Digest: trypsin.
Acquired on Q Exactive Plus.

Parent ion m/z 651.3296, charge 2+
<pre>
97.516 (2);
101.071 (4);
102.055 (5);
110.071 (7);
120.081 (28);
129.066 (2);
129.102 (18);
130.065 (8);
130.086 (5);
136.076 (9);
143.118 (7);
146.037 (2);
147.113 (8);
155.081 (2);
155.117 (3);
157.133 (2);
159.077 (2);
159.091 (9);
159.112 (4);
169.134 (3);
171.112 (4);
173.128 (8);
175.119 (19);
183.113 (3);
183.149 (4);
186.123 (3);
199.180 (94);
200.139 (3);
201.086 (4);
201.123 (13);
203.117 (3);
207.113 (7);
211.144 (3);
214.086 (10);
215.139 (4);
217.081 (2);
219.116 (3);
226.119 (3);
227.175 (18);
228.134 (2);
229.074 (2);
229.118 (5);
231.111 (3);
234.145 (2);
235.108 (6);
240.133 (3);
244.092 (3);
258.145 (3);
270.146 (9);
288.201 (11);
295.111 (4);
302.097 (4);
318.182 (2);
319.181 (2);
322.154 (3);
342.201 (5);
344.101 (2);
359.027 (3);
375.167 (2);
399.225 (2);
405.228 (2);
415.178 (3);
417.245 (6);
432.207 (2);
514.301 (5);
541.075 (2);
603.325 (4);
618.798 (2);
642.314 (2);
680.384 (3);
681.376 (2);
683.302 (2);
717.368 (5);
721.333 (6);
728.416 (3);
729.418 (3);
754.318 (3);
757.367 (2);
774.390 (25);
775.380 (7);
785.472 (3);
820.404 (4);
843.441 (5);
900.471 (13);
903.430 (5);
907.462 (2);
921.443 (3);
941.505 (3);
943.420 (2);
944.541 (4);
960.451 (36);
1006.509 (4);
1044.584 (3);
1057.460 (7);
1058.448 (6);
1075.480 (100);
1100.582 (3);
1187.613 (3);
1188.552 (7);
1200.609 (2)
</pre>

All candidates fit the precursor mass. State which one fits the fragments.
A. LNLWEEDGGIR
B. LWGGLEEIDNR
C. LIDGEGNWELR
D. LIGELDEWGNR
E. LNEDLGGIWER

The answer is C.

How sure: 99%
Annotated peaks: y1+ +R (175.12); y2+ +L (288.20); y3+ +E (417.25); y4+ +W (603.33); y5+ +N (717.37); y6+ +G (774.39); y7+ +E (903.43); y8+ +G (960.45); y9+ +D (1075.48); y10+ +I (1188.55); b2+ +LI (227.18); b3+ +D (342.20); b4+ +G (399.23); y6-NH3+ (757.37); y8-NH3+ (943.42); y9-H2O+ (1057.46); y9-NH3+ (1058.45); a2+ (199.18); internal ID-CO (201.12); internal ID (229.12); internal GEG (244.09); internal DGE (302.10); imm. E (102.06); imm. W (159.09)